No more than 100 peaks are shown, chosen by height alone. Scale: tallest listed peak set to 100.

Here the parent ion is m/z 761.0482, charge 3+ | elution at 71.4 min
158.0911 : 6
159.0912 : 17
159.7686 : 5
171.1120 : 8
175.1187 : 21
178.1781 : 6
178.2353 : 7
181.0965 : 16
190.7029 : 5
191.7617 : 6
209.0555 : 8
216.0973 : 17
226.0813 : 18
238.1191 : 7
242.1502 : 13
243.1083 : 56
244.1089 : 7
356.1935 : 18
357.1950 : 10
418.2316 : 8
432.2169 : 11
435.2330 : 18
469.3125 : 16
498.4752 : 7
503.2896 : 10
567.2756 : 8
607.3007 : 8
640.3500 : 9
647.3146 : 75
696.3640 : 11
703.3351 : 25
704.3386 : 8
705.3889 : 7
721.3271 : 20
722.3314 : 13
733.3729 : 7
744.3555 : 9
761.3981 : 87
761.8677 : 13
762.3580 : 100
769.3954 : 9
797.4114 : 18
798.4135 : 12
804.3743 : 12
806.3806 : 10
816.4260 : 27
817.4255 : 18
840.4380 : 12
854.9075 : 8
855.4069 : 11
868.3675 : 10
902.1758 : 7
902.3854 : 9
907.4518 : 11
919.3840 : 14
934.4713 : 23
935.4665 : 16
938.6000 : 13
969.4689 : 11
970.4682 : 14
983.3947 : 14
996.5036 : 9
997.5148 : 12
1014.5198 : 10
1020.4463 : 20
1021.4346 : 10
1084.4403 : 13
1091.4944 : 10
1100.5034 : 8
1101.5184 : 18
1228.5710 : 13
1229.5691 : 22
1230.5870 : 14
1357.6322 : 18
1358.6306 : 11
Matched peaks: 175.12 y_1 +R | 503.29 y_4 +NTL | 640.35 y_5 +H | 769.40 y_6 +E | 840.44 y_7 +A | 969.47 y_8 +E | 1100.50 y_9 +M | 1228.57 y_10 +Q | 243.11 b_2 +NQ | 356.19 b_3 +I | 158.09 y_1-NH3 | 854.91 y_14-NH3²⁺ | 226.08 b_2-NH3 | 244.11 b_2 13C | 855.41 y_14-NH3²⁺ 13C
ID: NQILSQQLQQMEAEHNTLR
Match probability: 0.99
Mods: none
Formula: C94H157N31O33S
Explained intensity: 18%
Bonds covered: 10 of 18
Protein: Golgin subfamily B member 1 (GOLGB1, Q14789)
Taxon: Homo sapiens

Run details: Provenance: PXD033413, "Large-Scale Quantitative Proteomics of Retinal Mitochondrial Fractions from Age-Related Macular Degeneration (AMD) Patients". Organism(s): Homo sapiens. Sample conditions: material: retinal pigment epithelium, organelle-enriched fraction; clinical group: no AMD (Minnesota Grading System stage 1). Proteolysis was carried out with trypsin. The spectra were recorded on Orbitrap Fusion Lumos.